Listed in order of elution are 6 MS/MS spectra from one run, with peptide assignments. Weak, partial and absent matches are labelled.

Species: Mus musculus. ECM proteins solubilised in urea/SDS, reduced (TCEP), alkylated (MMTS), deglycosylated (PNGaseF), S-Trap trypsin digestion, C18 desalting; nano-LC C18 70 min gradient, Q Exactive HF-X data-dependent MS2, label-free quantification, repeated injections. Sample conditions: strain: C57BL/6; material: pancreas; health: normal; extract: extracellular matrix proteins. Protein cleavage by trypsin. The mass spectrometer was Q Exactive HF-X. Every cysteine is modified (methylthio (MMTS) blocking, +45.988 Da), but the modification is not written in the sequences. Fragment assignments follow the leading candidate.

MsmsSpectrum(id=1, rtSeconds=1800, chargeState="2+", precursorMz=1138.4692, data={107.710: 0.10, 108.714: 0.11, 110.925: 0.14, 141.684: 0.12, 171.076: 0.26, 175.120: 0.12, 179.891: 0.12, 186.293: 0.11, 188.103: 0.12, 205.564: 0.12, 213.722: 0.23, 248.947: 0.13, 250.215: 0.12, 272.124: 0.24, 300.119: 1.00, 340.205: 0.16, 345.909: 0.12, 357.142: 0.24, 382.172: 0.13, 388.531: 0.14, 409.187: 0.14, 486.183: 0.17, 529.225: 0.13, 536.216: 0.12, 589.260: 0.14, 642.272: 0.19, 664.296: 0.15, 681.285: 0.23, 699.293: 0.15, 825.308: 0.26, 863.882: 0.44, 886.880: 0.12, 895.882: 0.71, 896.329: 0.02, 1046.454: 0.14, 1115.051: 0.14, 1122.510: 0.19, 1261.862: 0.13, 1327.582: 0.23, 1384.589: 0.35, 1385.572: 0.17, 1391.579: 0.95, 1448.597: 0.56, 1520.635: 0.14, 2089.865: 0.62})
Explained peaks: 175.12 = y1 | 409.19 = y3 | 825.31 = y7 | 1391.58 = y13 | 1448.60 = y14 | 895.88 = y18²⁺ | 2089.87 = y21 | 300.12 = b3 | 357.14 = b4 | 486.18 = b5 | 589.26 = y5-CH4SO | 1327.58 = y13-CH4SO | 863.88 = y18-CH4SO²⁺ | 886.88 = y18-H2O²⁺ | 272.12 = a3 | 171.08 = int P[Oxidation]G
Best hit: GEP[Oxidation]GEP[Oxidation]GTAGP[Oxidation]P[Oxidation]GPSVGDEDSM[Oxidation]R 20%; GEP[Oxidation]GEP[Oxidation]GTAGPP[Oxidation]GP[Oxidation]SVGDEDSM[Oxidation]R 20%; something unlisted 60%
Too few site-determining ions to place the modification firmly.

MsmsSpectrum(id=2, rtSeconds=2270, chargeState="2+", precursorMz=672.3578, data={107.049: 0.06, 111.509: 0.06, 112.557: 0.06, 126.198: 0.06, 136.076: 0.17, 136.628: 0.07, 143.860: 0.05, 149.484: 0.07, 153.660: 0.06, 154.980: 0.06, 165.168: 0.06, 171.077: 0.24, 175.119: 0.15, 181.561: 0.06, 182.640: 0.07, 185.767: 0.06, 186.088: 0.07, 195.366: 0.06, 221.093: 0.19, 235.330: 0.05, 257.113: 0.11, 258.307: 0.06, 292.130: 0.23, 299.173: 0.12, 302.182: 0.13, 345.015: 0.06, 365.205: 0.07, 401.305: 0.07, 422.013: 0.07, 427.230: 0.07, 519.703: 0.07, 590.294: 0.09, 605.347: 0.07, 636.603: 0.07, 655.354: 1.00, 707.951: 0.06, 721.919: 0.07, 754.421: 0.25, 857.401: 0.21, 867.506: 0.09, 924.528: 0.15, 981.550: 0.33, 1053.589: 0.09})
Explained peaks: 175.12 = y1 | 655.35 = y7 | 754.42 = y8 | 867.51 = y9 | 924.53 = y10 | 981.55 = y11 | 221.09 = b2 | 292.13 = b3 | 590.29 = b7 | 427.23 = y4-NH3 | 171.08 = int GP[Oxidation] | 186.09 = int AGG | 299.17 = int AGGL | 136.08 = imm(Y)
Best hit: YGAAGGLVPGGP[Oxidation]GVR 50%; YGAAGGLVP[Oxidation]GGPGVR 20%; something unlisted 30%
Too few site-determining ions to place the modification firmly.

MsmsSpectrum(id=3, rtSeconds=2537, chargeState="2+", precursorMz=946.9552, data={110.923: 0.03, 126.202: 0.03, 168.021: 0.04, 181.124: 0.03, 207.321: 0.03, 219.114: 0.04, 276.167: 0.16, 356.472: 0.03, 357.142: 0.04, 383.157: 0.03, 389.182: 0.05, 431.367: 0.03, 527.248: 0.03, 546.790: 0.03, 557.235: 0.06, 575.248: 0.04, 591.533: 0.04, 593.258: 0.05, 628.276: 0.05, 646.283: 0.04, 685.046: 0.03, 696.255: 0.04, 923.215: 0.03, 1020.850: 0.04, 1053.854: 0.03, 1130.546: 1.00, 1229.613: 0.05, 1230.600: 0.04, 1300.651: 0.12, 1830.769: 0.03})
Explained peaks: 276.17 = y2 | 1130.55 = y11 | 1229.61 = y12 | 1300.65 = y13 | 593.26 = b6 | 1230.60 = b13 | 575.25 = b6-H2O | 646.28 = b7-H2O | 219.11 = int FA
Best hit: AN[Deamidated]ASTFAVPSPVSNSADTR 75%; something unlisted 25%

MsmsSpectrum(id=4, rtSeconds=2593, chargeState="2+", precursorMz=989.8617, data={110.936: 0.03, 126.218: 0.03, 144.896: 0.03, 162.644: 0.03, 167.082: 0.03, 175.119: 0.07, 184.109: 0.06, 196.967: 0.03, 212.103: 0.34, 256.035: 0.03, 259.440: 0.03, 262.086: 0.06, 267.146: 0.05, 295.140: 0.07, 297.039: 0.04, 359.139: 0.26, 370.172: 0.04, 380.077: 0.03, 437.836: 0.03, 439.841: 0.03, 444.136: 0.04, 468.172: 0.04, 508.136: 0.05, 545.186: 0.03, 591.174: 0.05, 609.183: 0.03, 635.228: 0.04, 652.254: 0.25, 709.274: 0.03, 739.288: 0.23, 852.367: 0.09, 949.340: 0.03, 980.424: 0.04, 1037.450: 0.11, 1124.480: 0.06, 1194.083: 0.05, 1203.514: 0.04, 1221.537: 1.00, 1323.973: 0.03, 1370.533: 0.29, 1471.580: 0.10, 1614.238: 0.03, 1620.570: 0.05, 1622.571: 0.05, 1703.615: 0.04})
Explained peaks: 175.12 = y1 | 468.17 = y4 | 652.25 = y6 | 739.29 = y7 | 852.37 = y8 | 980.42 = y9 | 1037.45 = y10 | 1124.48 = y11 | 1221.54 = y12 | 1370.53 = y13 | 1471.58 = y14 | 1620.57 = y15 | 212.10 = b2 | 359.14 = b3 | 508.14 = b4 | 609.18 = b5 | 635.23 = y6-NH3 | 1203.51 = y12-H2O | 1703.62 = y16-CH4SO | 295.14 = b3-CH4SO | 444.14 = b4-CH4SO | 545.19 = b5-CH4SO | 591.17 = b5-H2O | 184.11 = a2 | 262.09 = int NM[Oxidation] | 297.04 = int M[Oxidation]C | 370.17 = int PSGQ
Best hit: PNM[Oxidation]CTCPSGQISPSCGSR 95%

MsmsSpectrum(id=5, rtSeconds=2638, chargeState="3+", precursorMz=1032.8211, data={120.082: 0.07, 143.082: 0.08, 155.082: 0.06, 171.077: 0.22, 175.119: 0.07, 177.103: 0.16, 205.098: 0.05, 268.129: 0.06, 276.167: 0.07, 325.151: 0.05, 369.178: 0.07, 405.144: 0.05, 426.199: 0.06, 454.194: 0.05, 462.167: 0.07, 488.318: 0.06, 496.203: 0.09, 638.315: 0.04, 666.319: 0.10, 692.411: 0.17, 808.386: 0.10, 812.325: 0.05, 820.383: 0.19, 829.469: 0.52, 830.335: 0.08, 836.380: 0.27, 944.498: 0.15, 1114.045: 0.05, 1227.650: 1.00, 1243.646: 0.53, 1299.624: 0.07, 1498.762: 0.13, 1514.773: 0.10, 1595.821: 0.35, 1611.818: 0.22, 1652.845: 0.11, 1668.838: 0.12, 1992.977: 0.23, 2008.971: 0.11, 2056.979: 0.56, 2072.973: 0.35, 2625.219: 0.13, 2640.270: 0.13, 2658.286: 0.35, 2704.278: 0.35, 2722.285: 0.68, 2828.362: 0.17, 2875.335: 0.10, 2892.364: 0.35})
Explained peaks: 175.12 = y1 | 276.17 = y2 | 488.32 = y4 | 692.41 = y6 | 829.47 = y7 | 944.50 = y8 | 1227.65 = y11 | 1498.76 = y14 | 1611.82 = y15 | 1668.84 = y16 | 2056.98 = y20 | 1114.05 = y22²⁺ | 2625.22 = y26 | 2722.29 = y27 | 2892.36 = y29 | 205.10 = b2 | 2704.28 = y27-H2O | 2875.34 = y29-NH3 | 177.10 = a2 | 143.08 = int P[Oxidation]G-CO | 155.08 = int GP | 171.08 = int P[Oxidation]G | 268.13 = int P[Oxidation]GP | 325.15 = int GPP[Oxidation]G | 369.18 = int P[Oxidation]GTP | 496.20 = int PP[Oxidation]GP[Oxidation]D | 120.08 = imm(F)
Best hit: GFP[Oxidation]GPP[Oxidation]GP[Oxidation]DGLP[Oxidation]GSMGP[Oxidation]P[Oxidation]GTPSVDHGFLVTR 35%; GFP[Oxidation]GPP[Oxidation]GP[Oxidation]DGLP[Oxidation]GSM[Oxidation]GPP[Oxidation]GTPSVDHGFLVTR 15%; GFP[Oxidation]GPP[Oxidation]GP[Oxidation]DGLP[Oxidation]GSMGPP[Oxidation]GTP[Oxidation]SVDHGFLVTR 10%; GFP[Oxidation]GP[Oxidation]P[Oxidation]GPDGLP[Oxidation]GSM[Oxidation]GPP[Oxidation]GTPSVDHGFLVTR 10%; something unlisted 30%
Too few site-determining ions to place the modification firmly.

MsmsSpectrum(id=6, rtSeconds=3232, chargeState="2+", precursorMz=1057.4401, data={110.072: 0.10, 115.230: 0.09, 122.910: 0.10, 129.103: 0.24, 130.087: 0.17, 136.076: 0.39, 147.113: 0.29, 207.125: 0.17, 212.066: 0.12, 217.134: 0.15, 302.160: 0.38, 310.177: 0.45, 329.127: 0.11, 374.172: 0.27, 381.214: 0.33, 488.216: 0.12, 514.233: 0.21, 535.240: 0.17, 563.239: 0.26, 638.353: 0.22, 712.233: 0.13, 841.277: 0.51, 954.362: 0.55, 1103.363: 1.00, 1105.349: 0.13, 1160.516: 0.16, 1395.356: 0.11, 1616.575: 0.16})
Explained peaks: 147.11 = y1 | 310.18 = y2 | 381.21 = y3 | 638.35 = y6 | 1160.52 = y10 | 329.13 = b3 | 563.24 = b5 | 712.23 = b6 | 841.28 = b7 | 954.36 = b8 | 1103.36 = b9 | 129.10 = y1-H2O | 130.09 = y1-NH3 | 1616.58 = b14-H2O | 535.24 = a5 | 374.17 = int PFE | 110.07 = imm(H) | 136.08 = imm(Y)
Best hit: [Formyl]-GWGPHCEICPFEGTVAYK 90%